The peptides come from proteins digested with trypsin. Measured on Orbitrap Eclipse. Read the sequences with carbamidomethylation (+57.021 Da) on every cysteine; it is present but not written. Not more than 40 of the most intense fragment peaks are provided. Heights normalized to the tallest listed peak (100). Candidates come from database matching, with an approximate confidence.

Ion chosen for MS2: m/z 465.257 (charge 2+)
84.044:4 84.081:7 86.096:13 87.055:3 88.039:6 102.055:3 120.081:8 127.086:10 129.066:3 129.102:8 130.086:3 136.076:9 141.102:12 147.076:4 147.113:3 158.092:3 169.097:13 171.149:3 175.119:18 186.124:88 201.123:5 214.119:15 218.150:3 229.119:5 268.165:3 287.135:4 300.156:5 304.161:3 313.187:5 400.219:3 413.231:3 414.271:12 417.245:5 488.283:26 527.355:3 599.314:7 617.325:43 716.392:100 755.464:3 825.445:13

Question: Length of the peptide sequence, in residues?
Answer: 8 residues.

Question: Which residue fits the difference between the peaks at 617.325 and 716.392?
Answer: That is a gap of 99.067, so it matches valine (V) (residue mass 99.068).

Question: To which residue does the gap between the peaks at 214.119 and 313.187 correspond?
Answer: A gap of 99.068 fits valine (V), residue mass 99.068.

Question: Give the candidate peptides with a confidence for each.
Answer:
- NVVEALER 99%

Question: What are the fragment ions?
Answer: 175.119 is y1, 304.161 is y2, 417.245 is y3, 488.283 is y4, 617.325 is y5, 716.392 is y6, 214.119 is b2, 313.187 is b3, 158.092 is y1-17, 287.135 is y2-17, 400.219 is y3-17, 599.314 is y5-18, 87.055 is a1, 186.124 is a2, 201.123 is internal VE-28, 229.119 is internal VE, 300.156 is internal VEA, 84.044 is imm E-18, 86.096 is imm L/I, 102.055 is imm E